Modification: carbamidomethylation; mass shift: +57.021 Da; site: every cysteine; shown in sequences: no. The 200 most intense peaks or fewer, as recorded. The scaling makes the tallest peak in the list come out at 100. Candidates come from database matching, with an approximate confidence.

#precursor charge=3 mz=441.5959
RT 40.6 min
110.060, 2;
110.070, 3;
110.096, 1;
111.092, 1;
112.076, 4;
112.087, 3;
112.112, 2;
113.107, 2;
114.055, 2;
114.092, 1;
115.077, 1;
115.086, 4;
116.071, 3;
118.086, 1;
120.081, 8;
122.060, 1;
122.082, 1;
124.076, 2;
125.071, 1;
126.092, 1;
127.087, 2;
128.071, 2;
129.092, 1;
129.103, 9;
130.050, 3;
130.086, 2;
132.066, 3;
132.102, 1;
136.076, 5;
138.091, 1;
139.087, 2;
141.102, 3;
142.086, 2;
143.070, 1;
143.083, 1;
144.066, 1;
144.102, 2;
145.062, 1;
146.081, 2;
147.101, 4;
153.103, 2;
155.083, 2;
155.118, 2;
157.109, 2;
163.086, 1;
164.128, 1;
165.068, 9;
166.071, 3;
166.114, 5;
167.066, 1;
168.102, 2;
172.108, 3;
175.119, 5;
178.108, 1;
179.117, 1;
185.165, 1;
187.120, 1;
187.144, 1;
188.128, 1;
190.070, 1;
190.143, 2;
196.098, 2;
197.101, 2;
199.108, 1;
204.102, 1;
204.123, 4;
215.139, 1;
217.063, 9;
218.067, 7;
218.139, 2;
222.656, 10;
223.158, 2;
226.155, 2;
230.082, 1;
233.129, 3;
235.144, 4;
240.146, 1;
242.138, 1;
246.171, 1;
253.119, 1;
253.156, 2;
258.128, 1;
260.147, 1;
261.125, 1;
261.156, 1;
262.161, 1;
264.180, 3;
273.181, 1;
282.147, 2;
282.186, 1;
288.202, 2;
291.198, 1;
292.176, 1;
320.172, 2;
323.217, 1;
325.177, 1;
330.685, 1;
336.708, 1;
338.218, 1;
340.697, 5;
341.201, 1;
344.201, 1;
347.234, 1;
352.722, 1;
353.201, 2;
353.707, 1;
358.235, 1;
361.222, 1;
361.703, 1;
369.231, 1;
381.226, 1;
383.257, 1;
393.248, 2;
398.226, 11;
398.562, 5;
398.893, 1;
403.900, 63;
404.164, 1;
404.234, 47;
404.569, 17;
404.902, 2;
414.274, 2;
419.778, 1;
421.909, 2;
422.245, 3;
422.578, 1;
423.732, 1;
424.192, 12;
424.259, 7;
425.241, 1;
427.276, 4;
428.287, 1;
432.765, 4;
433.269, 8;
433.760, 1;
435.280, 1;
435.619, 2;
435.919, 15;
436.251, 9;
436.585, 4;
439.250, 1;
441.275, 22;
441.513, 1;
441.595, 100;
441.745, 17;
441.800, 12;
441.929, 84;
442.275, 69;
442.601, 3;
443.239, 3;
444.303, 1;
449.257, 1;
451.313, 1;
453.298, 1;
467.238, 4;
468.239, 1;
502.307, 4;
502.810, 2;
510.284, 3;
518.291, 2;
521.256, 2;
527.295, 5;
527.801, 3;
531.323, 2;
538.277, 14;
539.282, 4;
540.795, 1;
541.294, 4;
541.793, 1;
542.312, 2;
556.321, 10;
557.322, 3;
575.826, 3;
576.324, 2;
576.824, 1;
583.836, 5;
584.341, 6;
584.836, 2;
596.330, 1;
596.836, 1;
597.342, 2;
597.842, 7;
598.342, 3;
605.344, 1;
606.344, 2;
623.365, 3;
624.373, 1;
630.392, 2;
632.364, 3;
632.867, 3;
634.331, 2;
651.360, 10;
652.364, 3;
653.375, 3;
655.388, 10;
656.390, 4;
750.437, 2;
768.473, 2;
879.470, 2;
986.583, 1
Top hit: RYFALVERRL - 99%
PTMs: none | Precursor error: +3.0 ppm | Matched intensity: 38% | Bond coverage: 9 of 9 | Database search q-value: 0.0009 | Protein: Vacuolar protein sorting-associated protein 51 homolog (VPS51, Q9UID3) | Location: 347-356 | Organism: Homo sapiens | Observed mass: 1321.766 Da
Fragment matches: y1 +L (132.102), y2 +R (288.202), y3 +R (444.303), y3(2+) (222.656), y5(2+) +VE (336.708), y6(2+) +L (393.248), y8(2+) +FA (502.307), y9(2+) +Y (583.836), b2 +RY (320.172), b3 +F (467.238), b4 +A (538.277), b5 +L (651.360), b6 +V (750.437), b7 +E (879.470), b8(2+) +R (518.291), y1-18 (114.092), y3-17 (427.276), y4-17 (556.321), y5-17 (655.388), y6-17 (768.473), y8-17 (986.583), b4-17 (521.256), b4-17(2+) (261.125), b5-17 (634.331), a2 (292.176), a3 (439.250), a4 (510.284), a5 (623.365), parent-17(3+) (435.919), parent(3+) (441.595), imm. R-17 (112.087), imm. F (120.081), imm. Y (136.076), y3(2+) isotope (223.158), parent-17(3+) isotope (436.251), parent-17(3+) 2nd isotope (436.585), parent(3+) isotope (441.929), b3 isotope (468.239), y8(2+) isotope (502.810), b4 isotope (539.282), y4-17 isotope (557.322), y9(2+) isotope (584.341), a5 isotope (624.373), b5 isotope (652.364), y5-17 isotope (656.390)

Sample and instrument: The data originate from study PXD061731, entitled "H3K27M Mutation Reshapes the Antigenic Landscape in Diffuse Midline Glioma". Taxonomy: Homo sapiens. Sample conditions: strain: BT245; material: cells; genotype: H3K27M mutant (parental); health: diffuse midline glioma, H3K27-altered; treatment: untreated; medium: tumour stem medium; extract: HLA class I immunoprecipitation (W6/32). No protease was added before measurement. Note that the data were acquired on Orbitrap Exploris 480 with HCD fragmentation.